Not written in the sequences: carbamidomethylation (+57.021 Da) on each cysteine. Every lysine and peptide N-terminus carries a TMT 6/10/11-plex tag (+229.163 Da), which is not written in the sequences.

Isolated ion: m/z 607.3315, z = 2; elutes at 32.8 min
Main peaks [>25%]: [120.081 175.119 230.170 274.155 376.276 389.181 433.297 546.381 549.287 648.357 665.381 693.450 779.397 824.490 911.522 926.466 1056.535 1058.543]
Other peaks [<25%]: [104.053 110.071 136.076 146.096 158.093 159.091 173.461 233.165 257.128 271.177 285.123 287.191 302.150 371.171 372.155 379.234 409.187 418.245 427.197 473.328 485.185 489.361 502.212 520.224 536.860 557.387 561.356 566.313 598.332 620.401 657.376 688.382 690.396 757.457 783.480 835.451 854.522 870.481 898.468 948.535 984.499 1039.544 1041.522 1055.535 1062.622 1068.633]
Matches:
#1 GFDVMFLR - 0.99
Modifications: only the fixed ones
Chemical formula: C54[13C]4H89N12[15N]O13S
Monoisotopic mass: 1212.6528 Da
Intensity explained: 32%
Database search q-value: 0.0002
Observed mass: 1212.648 Da
Order taken from the database: F2-D3
Annotated peaks:
104.053	imm(M)
120.081	imm(F)
158.093	y1-NH3
175.119	y1
230.170	tag ion
271.177	y2-NH3
287.191	b1
418.245	y3-NH3
549.287	b3
566.313	y4
598.332	p-H2O++
648.357	b4
665.381	y5
779.397	b5
898.468	a6
926.466	b6
1039.544	b7

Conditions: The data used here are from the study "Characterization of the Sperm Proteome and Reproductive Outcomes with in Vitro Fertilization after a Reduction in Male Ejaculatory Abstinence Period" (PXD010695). Source species: Homo sapiens. Conditions of this sample: material: sperm from semen; clinical group: normal. The protease used was trypsin. Fragmentation by HCD; spectra measured on Orbitrap Fusion.